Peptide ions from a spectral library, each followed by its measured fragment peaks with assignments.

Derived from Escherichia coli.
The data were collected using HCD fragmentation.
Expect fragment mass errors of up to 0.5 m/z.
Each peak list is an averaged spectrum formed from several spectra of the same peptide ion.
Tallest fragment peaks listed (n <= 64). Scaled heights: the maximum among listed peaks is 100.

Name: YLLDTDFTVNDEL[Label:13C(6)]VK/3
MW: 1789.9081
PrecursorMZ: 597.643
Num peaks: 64
201.11 17
215.13 12
221.10 30
227.16 11
229.14 15 y2-NH3
239.23 12
242.12 17
243.09 16
249.15 54 a2
252.18 18
277.14 31 b2
287.23 12
300.12 22
312.14 13
331.24 30
332.13 19
343.36 13
352.92 11
357.95 43
359.09 22
365.35 12 y3
366.48 17
367.41 16
400.25 13
411.56 12
413.30 25
414.36 31
415.30 16
425.27 15
445.21 16
472.13 15
482.32 37
494.36 22 y4
495.39 14
500.35 44
501.33 12
505.40 13 b4
526.46 12
574.48 12
578.24 13
585.59 13
609.40 25 y5
613.41 35
614.34 18
631.31 21
656.38 11
679.53 12
684.28 12
688.34 14
706.29 11
714.38 100
715.39 48
721.33 17 b6
723.40 87 y6
724.40 23 y6 isotope
732.39 56
733.47 25
734.53 21
822.50 55 y7
823.48 17 y7 isotope
827.45 18
828.53 15
923.53 29 y8
1070.49 13
Conf.: 99%

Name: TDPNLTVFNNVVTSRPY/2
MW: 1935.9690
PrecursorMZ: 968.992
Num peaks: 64
158.94 13
187.11 23
212.11 30
214.17 8
228.94 11
279.21 11 y2
302.12 15
325.21 23
344.96 9
395.43 9
408.19 8
426.09 9
444.27 10
481.47 8
523.19 8 b5-H2O
531.39 9
541.26 26 b5
551.14 11
555.05 8
581.41 10
622.55 12
623.33 49 y5
624.39 11
625.40 12 b6-NH3
642.32 10 b6
668.50 9
672.60 13
688.80 12
709.16 10
722.45 31 y6
723.43 21
724.40 11
728.26 8
731.24 10
732.59 11
735.34 26
741.37 14 b7
769.49 9
800.87 11
821.48 9 y7
852.08 24
860.90 43 y15^2
861.51 18
907.63 8
918.51 15 y8-NH3 or y16^2
921.55 18
922.58 12
935.54 12 y8
960.07 15 prec-H2O^2
1049.61 37 y9
1062.27 8
1079.63 16
1080.59 25
1142.74 11
1179.63 19 y10-NH3
1196.68 100 y10
1197.68 17
1259.81 8
1295.67 49 y11
1296.71 9
1396.75 75 y12
1397.77 20
1479.85 8
1509.87 20 y13
Conf.: 99%

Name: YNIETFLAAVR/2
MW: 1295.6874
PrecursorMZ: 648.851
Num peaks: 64
136.04 53
147.04 3
175.15 12 y1
181.14 2
200.07 7
215.12 3
228.13 4
233.18 16
243.06 7
249.14 3
250.07 10 a2
257.08 3 y2-NH3
261.11 15 b2-NH3
274.11 3 y2
277.31 2
278.12 86 b2
279.12 3
326.08 2
344.14 3
345.20 8 y3
346.17 13
357.12 3
360.22 2
363.20 2 a3
374.23 2 b3-NH3
391.19 10 b3
416.23 16 y4
417.18 2 y4 isotope
429.78 2
457.29 2
473.14 2
475.31 6
476.32 2
501.35 2
503.22 2 b4-NH3
504.33 2
520.31 3 b4
529.34 20 y5
530.28 3 y5 isotope
558.45 2
586.21 3
630.34 4
631.41 4
633.40 2
640.39 4
659.44 2
676.44 32 y6
677.42 5 y6 isotope
733.48 4
777.57 83 y7
778.56 11 y7 isotope
888.48 11 y8-H2O
889.48 2
906.51 100 y8
907.53 20 y8 isotope
1001.56 4 y9-H2O
1019.57 70 y9
1020.56 14 y9 isotope
1021.45 2
1029.67 2
1116.76 2
1133.65 12 y10
1134.76 2 y10 isotope
1144.59 7
Conf.: 99%